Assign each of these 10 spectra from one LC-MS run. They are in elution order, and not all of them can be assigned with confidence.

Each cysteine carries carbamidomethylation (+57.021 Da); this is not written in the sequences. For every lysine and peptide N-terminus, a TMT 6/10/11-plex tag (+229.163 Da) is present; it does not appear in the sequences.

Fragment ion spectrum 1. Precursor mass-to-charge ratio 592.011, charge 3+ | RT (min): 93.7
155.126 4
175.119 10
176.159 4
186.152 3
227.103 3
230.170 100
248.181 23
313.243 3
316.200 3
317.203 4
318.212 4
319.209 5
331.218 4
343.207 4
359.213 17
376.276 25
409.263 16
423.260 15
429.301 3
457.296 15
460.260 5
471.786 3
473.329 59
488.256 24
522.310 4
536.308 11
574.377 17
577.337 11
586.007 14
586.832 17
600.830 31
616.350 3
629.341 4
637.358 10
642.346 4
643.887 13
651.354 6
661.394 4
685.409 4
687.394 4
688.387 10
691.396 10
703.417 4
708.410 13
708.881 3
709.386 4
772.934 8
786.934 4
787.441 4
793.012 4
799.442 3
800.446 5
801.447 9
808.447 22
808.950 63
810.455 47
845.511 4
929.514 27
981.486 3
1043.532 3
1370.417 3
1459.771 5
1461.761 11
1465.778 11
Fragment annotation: 376.276: y1 +K, 473.329: y2 +P, 574.377: y3 +T, 703.417: y4 +E, 929.514: y6 +PE, 643.887: y7^2+ +K, 708.410: y8^2+ +E, 359.213: b1 +E, 488.256: b2 +E, 845.511: b3 +K, 423.260: b3^2+, 471.786: b4^2+ +P, 536.308: b5^2+ +E, 600.830: b6^2+ +E, 651.354: b7^2+ +T, 685.409: y4-H2O, 343.207: y4-H2O^2+, 642.346: b7-H2O^2+, 331.218: a1, 460.260: a2, 586.007: precursor-H2O^3+, 230.170: cleaved tag
ID: EEKPEETPK
Probability: 99%
Elemental formula: C70[13C]12H135N14[15N]3O25 | Bond coverage: 8 of 8 | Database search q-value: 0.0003 | From protein: Telomere-associated protein RIF1 (RIF1, Q5UIP0)

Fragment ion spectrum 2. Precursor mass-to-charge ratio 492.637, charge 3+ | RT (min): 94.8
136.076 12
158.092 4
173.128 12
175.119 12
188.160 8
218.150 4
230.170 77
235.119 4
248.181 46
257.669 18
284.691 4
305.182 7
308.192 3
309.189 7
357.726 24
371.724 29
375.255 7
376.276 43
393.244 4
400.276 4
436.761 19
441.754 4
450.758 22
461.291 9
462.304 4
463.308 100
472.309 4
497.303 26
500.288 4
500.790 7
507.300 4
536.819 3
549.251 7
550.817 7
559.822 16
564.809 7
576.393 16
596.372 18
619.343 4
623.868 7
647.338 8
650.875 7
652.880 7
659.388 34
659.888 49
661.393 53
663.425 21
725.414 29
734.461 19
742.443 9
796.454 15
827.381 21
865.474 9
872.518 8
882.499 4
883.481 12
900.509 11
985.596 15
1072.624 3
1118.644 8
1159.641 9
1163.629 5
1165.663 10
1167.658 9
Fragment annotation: 376.276: y1 +K, 463.308: y2 +S, 576.393: y3 +I, 663.425: y4 +S, 734.461: y5 +A, 257.669: b2^2+ +QR, 742.443: b4 +VE, 371.724: b4^2+, 900.509: b6 +AS, 450.758: b6^2+, 507.300: b7^2+ +I, 550.817: b8^2+ +S, 497.303: b2-NH3, 596.372: b3-NH3, 725.414: b4-NH3, 796.454: b5-NH3, 882.499: b6-H2O, 883.481: b6-NH3, 441.754: b6-H2O^2+, 872.518: a6, 230.170: cleaved tag
ID: QRVEASISK
Probability: 99%
Elemental formula: C58[13C]8H116N16[15N]2O19 | Bond coverage: 6 of 8 | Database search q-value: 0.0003

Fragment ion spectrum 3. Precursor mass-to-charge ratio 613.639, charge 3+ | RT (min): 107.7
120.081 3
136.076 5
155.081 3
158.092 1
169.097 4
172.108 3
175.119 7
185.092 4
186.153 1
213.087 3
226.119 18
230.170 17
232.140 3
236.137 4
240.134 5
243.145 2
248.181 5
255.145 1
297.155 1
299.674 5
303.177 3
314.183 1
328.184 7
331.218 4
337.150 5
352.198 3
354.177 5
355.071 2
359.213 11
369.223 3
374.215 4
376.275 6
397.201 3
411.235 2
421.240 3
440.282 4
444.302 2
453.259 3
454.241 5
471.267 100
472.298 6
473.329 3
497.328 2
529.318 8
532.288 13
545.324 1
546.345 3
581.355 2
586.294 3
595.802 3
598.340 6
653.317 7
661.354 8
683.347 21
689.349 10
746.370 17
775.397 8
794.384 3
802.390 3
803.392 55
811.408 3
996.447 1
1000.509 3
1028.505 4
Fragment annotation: 175.119: y1 +R, 232.140: y2 +G, 303.177: y3 +A, 374.215: y4 +A, 471.267: y5 +P, 236.137: y5^2+, 586.294: y6 +D, 683.347: y7 +P, 811.408: y8 +Q, 359.213: b1 +E, 472.298: b2 +L, 529.318: b3 +G, 689.349: b4 +C, 746.370: b5 +G, 803.392: b6 +G, 1028.505: b8 +PQ, 158.092: y1-NH3, 454.241: y5-NH3, 794.384: y8-NH3, 397.201: y8-H2O^2+, 331.218: a1, 444.302: a2, 661.354: a4, 775.397: a6, 1000.509: a8, 155.081: GP internal, 169.097: PA internal, 185.092: PD-CO internal, 213.087: PD internal, 226.119: PQ internal, 240.134: PAA internal, 297.155: PAAG internal, 354.177: PQQ internal, 230.170: cleaved tag
ID: ELGCGGPQQPDPAAGR
Probability: 99%
Elemental formula: C73[13C]4H124N23[15N]O26S | Bond coverage: 14 of 15 | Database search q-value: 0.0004 | From protein: Soluble scavenger receptor cysteine-rich domain-containing protein SSC5D (SSC5D, A1L4H1)

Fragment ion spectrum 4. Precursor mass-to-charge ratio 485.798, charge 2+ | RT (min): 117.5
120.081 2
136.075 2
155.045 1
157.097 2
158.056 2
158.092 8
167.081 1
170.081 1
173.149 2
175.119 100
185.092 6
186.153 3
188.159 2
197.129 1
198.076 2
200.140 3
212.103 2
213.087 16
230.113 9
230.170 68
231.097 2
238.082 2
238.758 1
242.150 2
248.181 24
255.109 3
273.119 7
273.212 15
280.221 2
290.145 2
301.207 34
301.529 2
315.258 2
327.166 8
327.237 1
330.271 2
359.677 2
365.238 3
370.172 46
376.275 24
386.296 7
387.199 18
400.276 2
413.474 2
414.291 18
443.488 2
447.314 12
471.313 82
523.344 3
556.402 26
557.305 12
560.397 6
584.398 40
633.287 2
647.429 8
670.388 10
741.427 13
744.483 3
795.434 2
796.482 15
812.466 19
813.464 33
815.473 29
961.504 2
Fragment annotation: 175.119: y1 +R, 290.145: y2 +D, 387.199: y3 +P, 557.305: y5 +GL, 670.388: y6 +L, 301.207: b1 +A, 414.291: b2 +L, 471.313: b3 +G, 584.398: b4 +L, 796.482: b6 +PD, 158.092: y1-NH3, 273.119: y2-NH3, 370.172: y3-NH3, 273.212: a1, 386.296: a2, 556.402: a4, 185.092: PD-CO internal, 213.087: PD internal, 230.170: cleaved tag
ID: ALGLPDR
Probability: 65%

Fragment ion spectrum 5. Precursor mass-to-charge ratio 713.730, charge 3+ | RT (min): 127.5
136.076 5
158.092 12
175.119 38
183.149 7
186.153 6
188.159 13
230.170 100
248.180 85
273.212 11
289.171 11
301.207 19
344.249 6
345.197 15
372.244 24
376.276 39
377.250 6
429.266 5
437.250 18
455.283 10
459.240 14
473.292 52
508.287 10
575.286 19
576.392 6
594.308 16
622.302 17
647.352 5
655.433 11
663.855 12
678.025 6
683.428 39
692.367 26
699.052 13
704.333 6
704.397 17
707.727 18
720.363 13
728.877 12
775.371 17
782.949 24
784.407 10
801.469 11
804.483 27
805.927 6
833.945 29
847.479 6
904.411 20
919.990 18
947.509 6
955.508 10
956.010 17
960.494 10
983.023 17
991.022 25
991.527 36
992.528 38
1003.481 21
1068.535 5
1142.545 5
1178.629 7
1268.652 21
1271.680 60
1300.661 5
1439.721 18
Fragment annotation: 175.119: y1 +R, 575.286: y7, 704.333: y8 +E, 775.371: y9 +A, 904.411: y10 +E, 1003.481: y11 +V, 728.877: y15^2+, 833.945: y17^2+ +PL, 919.990: y19^2+ +AT, 301.207: b1 +A, 372.244: b2 +A, 473.292: b3 +T, 683.428: b5 +PL, 782.949: b13^2+, 947.509: b18^2+, 158.092: y1-NH3, 1142.545: y12-NH3, 1439.721: y15-NH3, 720.363: y15-NH3^2+, 455.283: b3-H2O, 273.212: a1, 344.249: a2, 655.433: a5, 707.727: precursor-H2O^3+, 230.170: cleaved tag
ID: AATPLPSLRVEAEAGGSGAR
Probability: 99%
Elemental formula: C88[13C]4H156N27[15N]O30 | Bond coverage: 11 of 19 | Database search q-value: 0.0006 | From protein: TSC22 domain family protein 4 (TSC22D4, Q9Y3Q8)

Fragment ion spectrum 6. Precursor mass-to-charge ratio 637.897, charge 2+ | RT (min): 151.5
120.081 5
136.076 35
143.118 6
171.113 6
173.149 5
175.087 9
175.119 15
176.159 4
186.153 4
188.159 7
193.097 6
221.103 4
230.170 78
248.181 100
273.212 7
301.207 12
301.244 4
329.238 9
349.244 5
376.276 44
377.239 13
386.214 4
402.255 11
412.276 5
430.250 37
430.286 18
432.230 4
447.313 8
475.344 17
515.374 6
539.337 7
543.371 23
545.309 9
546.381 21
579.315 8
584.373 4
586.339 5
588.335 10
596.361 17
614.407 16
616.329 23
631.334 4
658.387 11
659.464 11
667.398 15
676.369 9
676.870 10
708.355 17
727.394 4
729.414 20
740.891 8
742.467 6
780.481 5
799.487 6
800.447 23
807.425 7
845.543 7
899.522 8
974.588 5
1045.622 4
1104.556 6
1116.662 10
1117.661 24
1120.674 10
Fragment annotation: 376.276: y1 +K, 475.344: y2 +V, 546.381: y3 +A, 659.464: y4 +L, 845.543: y5 +W, 974.588: y6 +E, 301.207: b1 +A, 430.250: b2 +E, 616.329: b3 +W, 729.414: b4 +L, 800.447: b5 +A, 899.522: b6 +V, 273.212: a1, 402.255: a2, 588.335: a3, 230.170: cleaved tag
ID: AEWLAVK
Probability: 99%
Elemental formula: C55[13C]8H101N11[15N]2O14 | Bond coverage: 6 of 6 | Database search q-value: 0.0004 | From protein: Soluble calcium-activated nucleotidase 1 (CANT1, Q8WVQ1)

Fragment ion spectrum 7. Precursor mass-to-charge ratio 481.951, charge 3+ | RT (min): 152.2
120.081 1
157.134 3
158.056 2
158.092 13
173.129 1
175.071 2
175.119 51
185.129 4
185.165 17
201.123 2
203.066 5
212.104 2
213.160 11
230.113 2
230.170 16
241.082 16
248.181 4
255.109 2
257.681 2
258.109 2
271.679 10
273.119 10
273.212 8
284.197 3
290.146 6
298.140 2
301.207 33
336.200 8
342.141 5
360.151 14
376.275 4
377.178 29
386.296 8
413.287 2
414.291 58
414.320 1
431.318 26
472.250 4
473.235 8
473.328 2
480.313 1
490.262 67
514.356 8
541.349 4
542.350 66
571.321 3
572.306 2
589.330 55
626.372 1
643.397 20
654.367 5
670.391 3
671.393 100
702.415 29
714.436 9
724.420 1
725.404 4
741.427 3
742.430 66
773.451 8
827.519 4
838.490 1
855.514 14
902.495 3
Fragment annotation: 175.119: y1 +R, 290.146: y2 +D, 377.178: y3 +S, 490.262: y4 +L, 589.330: y5 +V, 702.415: y6 +L, 773.451: y7 +A, 902.495: y8 +E, 301.207: b1 +A, 414.291: b2 +L, 542.350: b3 +Q, 671.393: b4 +E, 742.430: b5 +A, 855.514: b6 +L, 158.092: y1-NH3, 273.119: y2-NH3, 360.151: y3-NH3, 472.250: y4-H2O, 473.235: y4-NH3, 571.321: y5-H2O, 572.306: y5-NH3, 654.367: b4-NH3, 724.420: b5-H2O, 725.404: b5-NH3, 838.490: b6-NH3, 273.212: a1, 386.296: a2, 514.356: a3, 643.397: a4, 714.436: a5, 827.519: a6, 157.134: AL-CO internal, 173.129: LS-CO internal, 175.071: SD-CO internal, 185.129: AL internal, 185.165: LV-CO internal, 201.123: LS internal, 203.066: SD internal, 213.160: LV internal, 230.113: QE-CO internal, 258.109: QE internal, 284.197: ALV internal, 230.170: cleaved tag
ID: ALQEALVLSDR
Probability: 99%
Elemental formula: C60[13C]4H111N16[15N]O20 | Bond coverage: 10 of 10 | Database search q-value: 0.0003 | From protein: Thymidine phosphorylase (TYMP, P19971)

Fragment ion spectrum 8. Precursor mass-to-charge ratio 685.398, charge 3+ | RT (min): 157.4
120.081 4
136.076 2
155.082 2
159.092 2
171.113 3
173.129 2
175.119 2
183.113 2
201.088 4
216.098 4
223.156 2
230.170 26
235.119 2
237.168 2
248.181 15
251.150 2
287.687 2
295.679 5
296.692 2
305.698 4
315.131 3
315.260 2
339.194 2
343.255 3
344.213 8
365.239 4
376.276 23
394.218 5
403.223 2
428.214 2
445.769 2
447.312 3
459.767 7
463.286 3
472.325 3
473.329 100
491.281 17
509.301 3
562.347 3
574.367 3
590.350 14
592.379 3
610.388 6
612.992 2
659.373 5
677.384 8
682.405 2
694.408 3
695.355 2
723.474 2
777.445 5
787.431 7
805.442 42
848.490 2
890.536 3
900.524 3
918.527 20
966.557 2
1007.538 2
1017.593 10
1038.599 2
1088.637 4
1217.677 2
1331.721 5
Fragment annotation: 376.276: y1 +K, 473.329: y2 +P, 237.168: y2^2+, 610.388: y3 +H, 305.698: y3^2+, 723.474: y4 +L, 966.557: y6 +EN, 344.213: b1 +N, 491.281: b2 +F, 590.350: b3 +V, 677.384: b4 +S, 805.442: b5 +Q, 918.527: b6 +I, 1017.593: b7 +V, 1088.637: b8 +A, 1217.677: b9 +E, 1331.721: b10 +N, 592.379: y3-H2O, 659.373: b4-H2O, 787.431: b5-H2O, 463.286: a2, 777.445: a5, 890.536: a6, 171.113: VA internal, 201.088: AE internal, 216.098: SQ internal, 223.156: LH-CO internal, 235.119: HP internal, 251.150: LH internal, 315.131: AEN internal, 428.214: AENL internal, 120.081: Imm-F, 230.170: cleaved tag
ID: NFVSQIVAENLHPK
Probability: 99%
Elemental formula: C88[13C]8H154N22[15N]2O25 | Bond coverage: 13 of 13 | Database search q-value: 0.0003 | From protein: Torsin-1B (TOR1B, O14657)

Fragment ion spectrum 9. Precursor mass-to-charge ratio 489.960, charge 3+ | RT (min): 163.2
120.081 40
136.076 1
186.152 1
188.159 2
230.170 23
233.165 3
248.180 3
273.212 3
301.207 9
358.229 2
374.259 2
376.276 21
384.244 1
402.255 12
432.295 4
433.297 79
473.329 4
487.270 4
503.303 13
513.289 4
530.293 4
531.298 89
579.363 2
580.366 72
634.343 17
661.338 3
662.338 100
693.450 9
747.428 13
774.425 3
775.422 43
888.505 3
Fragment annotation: 376.276: y1 +K, 433.297: y2 +G, 580.366: y3 +F, 693.450: y4 +I, 301.207: b1 +A, 402.255: b2 +T, 531.298: b3 +E, 662.338: b4 +M, 775.422: b5 +L, 888.505: b6 +I, 384.244: b2-H2O, 513.289: b3-H2O, 273.212: a1, 374.259: a2, 503.303: a3, 634.343: a4, 747.428: a5, 120.081: Imm-F, 230.170: cleaved tag
ID: ATEMLIFGK
Probability: 99%
Elemental formula: C62[13C]8H116N12[15N]2O17S | Bond coverage: 8 of 8 | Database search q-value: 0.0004 | From protein: Enoyl-CoA delta isomerase 2 (ECI2, O75521)

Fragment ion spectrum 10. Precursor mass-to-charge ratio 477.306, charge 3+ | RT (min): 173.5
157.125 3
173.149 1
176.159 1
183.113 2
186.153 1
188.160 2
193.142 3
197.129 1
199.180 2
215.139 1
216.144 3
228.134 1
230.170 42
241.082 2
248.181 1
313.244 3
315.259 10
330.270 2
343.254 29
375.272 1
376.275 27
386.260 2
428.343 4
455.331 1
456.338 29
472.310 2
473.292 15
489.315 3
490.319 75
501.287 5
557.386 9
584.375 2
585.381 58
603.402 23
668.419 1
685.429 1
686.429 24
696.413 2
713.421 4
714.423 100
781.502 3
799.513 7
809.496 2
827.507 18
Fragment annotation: 376.275: y1 +K, 490.319: y2 +N, 603.402: y3 +L, 343.254: b1 +L, 456.338: b2 +L, 585.381: b3 +E, 714.423: b4 +E, 827.507: b5 +L, 472.310: y2-H2O, 473.292: y2-NH3, 696.413: b4-H2O, 809.496: b5-H2O, 315.259: a1, 428.343: a2, 557.386: a3, 686.429: a4, 799.513: a5, 228.134: LN internal, 230.170: cleaved tag
ID: LLEELLNK
Probability: 99%
Elemental formula: C60[13C]8H118N12[15N]2O18 | Bond coverage: 7 of 7 | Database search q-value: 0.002 | From protein: Exocyst complex component 2 (EXOC2, Q96KP1)

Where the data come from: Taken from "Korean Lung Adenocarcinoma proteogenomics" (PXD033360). Organism(s): Homo sapiens. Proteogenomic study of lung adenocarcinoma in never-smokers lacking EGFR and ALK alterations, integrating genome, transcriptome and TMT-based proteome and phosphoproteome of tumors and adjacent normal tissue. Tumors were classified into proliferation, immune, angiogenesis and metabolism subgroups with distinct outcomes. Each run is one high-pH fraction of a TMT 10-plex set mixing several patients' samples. Digestion: trypsin. MS instrument: Q Exactive | fragmentation: HCD.